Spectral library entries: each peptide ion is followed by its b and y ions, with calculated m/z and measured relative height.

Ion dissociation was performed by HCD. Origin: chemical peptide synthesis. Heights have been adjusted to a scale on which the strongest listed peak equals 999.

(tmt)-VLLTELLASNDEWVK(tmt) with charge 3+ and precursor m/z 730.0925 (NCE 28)
376.276	999	y1
475.344	577	y2
555.407	77	b3
656.454	38	b4
661.423	423	y3
785.497	538	b5
790.466	192	y4
898.581	653	b6
905.493	154	y5
1011.665	346	b7
1019.536	115	y6
1082.702	269	b8
1106.568	154	y7
1169.734	77	b9
1177.605	115	y8
1527.847	77	b12

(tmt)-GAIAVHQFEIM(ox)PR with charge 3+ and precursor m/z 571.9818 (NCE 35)
120.081	40	imm(F)
175.119	40	y1
272.172	80	y2
287.192	30	b1
358.229	100	b2
389.742	230	b6^2
419.207	50	y3
453.772	200	b7^2
471.313	280	b3
527.306	50	b8^2
532.291	70	y4
537.263	50	y8^2
542.350	989	b4
591.827	90	b9^2
641.418	999	b5
661.334	90	y5
778.477	90	b6
808.402	200	y6
936.461	140	y7

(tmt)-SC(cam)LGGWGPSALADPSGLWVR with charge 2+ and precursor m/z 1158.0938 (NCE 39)
175.119	110	y1
274.187	20	y2
317.202	70	b1
460.267	20	y3
477.233	140	b2
573.351	10	y4
590.317	80	b3
630.372	20	y5
647.338	80	b4
704.360	150	b5
814.457	999	y7
863.439	30	y17^2
890.439	90	b6
929.484	20	y8
947.461	90	b7
1000.521	10	y9
1113.605	10	y10
1131.545	20	b9
1202.583	30	b10
1315.667	20	b11
1368.727	20	y13
1386.704	10	b12
1425.749	20	y14
1501.731	60	b13

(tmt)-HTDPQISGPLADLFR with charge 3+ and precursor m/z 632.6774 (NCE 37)
175.119	80	y1
292.156	250	b3^2
322.187	30	y2
340.682	70	b4^2
367.229	90	b1
404.711	370	b5^2
416.240	70	y7^2
435.271	220	y3
461.253	30	b6^2
468.277	70	b2
533.280	20	b8^2
550.298	100	y4
583.304	999	b3
621.336	200	y5
680.357	90	b4
734.420	110	y6
808.415	320	b5
831.472	250	y7
888.494	310	y8
921.499	30	b6
975.526	629	y9
1008.531	10	b7
1065.553	20	b8
1088.610	170	y10
1216.668	10	y11

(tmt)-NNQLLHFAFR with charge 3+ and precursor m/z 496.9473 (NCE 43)
175.119	340	y1
322.187	80	y2
339.180	150	y5^2
344.213	380	b1
393.224	250	y3
458.256	490	b2
475.274	659	b6^2
540.293	609	y4
586.315	999	b3
677.352	370	y5
699.399	340	b4
790.436	140	y6
812.483	110	b5
903.520	30	y7

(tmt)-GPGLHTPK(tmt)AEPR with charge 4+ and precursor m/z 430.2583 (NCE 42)
175.119	320	y1
272.172	999	y2
287.192	270	b1
346.208	70	b5^2
384.244	40	b2
396.732	40	b6^2
401.214	10	y3
415.258	40	y5^2
441.266	729	b3
463.785	390	y6^2
472.251	50	y4
514.309	80	y7^2
515.305	30	b11^3
554.350	759	b4
582.838	30	y8^2
691.409	10	b5
772.453	60	b11^2
926.562	20	y6
1027.610	10	y7

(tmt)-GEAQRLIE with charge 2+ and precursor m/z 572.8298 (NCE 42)
148.060	140	y1
261.145	140	y2
287.192	110	b1
386.219	999	b5^2
416.234	509	b2
442.761	290	b6^2
487.271	599	b3
499.303	120	b7^2
530.330	50	y4
615.330	380	b4
729.425	380	y6
858.468	110	y7